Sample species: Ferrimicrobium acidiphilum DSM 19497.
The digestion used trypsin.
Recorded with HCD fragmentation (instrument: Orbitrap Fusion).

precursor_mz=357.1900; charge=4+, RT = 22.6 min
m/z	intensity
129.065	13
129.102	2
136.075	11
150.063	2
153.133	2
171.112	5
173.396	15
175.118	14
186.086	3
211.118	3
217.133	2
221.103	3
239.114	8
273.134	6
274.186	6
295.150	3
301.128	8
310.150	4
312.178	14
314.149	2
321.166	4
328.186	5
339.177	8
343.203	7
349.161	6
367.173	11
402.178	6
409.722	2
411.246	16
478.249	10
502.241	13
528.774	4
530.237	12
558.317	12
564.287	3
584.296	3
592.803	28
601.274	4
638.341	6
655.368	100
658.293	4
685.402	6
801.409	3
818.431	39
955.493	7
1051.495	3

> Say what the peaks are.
{"y1": 175.118, "y2": 312.178, "y3": 411.246, "y4": 558.317, "y5": 655.368, "y5++": 328.186, "y6": 818.431, "y6++": 409.722, "y7": 955.493, "y7++": 478.249, "y8++": 528.774, "y9++": 564.287, "y10++": 592.803, "b2": 171.112, "y2-NH3": 295.150, "y5-NH3": 638.341, "y6-NH3": 801.409, "y10-NH3++": 584.296, "int(GA)": 129.065, "int(GAG)": 186.086, "int(TH-CO)": 211.118, "int(TH-H2O)": 221.103, "int(TH)": 239.114, "int(HY-CO)": 273.134, "int(HY)": 301.128, "int(ATH)": 310.150, "int(GATH)": 367.173, "int(THY)": 402.178, "immonium Y": 136.075}

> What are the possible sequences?
LGAGATHYPFVHR - 99%

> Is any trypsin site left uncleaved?
None.

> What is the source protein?
Protein-export membrane protein SecF (secF, A0A0D8FY72), residues 37 to 49.